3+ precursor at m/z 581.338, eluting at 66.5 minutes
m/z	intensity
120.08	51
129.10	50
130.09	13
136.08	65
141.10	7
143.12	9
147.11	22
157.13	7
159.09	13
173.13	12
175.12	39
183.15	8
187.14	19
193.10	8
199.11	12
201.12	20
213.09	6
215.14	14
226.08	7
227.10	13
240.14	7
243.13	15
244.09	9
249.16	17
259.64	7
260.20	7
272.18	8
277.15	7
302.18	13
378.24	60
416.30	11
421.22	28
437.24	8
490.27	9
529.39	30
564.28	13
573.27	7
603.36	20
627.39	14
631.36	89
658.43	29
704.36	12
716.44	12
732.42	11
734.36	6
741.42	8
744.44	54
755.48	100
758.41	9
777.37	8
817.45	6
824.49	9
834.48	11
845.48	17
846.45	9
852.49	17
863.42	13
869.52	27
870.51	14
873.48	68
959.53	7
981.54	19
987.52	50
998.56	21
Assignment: TRYPILENPEILRK - 0.99
Formula: C79H132N22O22
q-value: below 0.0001
Measured neutral mass: 1740.992 Da
Fragment ions: 129.10 y1-H2O, 130.09 y1-NH3, 136.08 imm(Y), 147.11 y1, 199.11 internal PE-CO, 215.14 internal LE-CO, 226.08 internal EN-H2O, 227.10 internal PE, 243.13 internal LE, 244.09 internal EN, 259.64 b4++, 378.24 y6++, 416.30 y3, 421.22 b3, 437.24 b7++, 529.39 y4, 603.36 a5, 631.36 b5, 658.43 y5, 716.44 a6, 744.44 b6, 755.48 y6, 852.49 y7-NH3, 869.52 y7, 873.48 b7, 959.53 a8, 981.54 y8-NH3, 987.52 b8, 998.56 y8

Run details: This one is from Homo sapiens. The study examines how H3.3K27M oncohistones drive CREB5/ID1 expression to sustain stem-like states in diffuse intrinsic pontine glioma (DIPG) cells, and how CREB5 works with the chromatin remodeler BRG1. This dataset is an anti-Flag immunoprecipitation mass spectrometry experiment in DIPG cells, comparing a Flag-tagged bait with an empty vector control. The sample was digested using trypsin. Instrument: Q Exactive HF; fragmentation: HCD.